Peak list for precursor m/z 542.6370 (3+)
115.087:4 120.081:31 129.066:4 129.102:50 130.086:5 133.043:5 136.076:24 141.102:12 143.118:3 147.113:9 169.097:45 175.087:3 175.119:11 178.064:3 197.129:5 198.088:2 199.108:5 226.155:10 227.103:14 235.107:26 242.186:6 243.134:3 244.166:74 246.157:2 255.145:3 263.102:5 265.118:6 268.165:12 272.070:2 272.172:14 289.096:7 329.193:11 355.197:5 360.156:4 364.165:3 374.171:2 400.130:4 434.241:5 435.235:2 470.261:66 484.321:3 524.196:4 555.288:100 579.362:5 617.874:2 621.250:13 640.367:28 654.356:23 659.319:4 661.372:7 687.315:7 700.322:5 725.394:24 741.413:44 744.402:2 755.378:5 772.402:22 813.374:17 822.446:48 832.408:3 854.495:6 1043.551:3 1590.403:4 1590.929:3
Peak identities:
147.113: y1
244.166: y2
470.261: y4
640.367: y6
741.413: y7
854.495: y8
242.186: b2
772.402: b6
1043.551: b9
129.102: y1-H2O
130.086: y1-NH3
226.155: y2-H2O
355.197: y3-H2O
755.378: b6-NH3
434.241: b7-H2O^2
744.402: a6
268.165: int GIP
133.043: C(cam) immonium
Proposed sequence: IKLEC[Carbamidomethyl]QITGIPEPK (confidence 0.99)
Molecular formula: C72H124N18O22S
Explained intensity: 40%
Bond coverage: 8 of 13
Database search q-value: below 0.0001
Stretches of unproven order: I1-K2, L3-Q6, P11-E12

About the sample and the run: The sample under study is from Schistosoma mansoni. Conditions of this sample: material: esophageal fragment; time: adult, 45 days after mouse infection. Enzymatic digestion was performed using trypsin.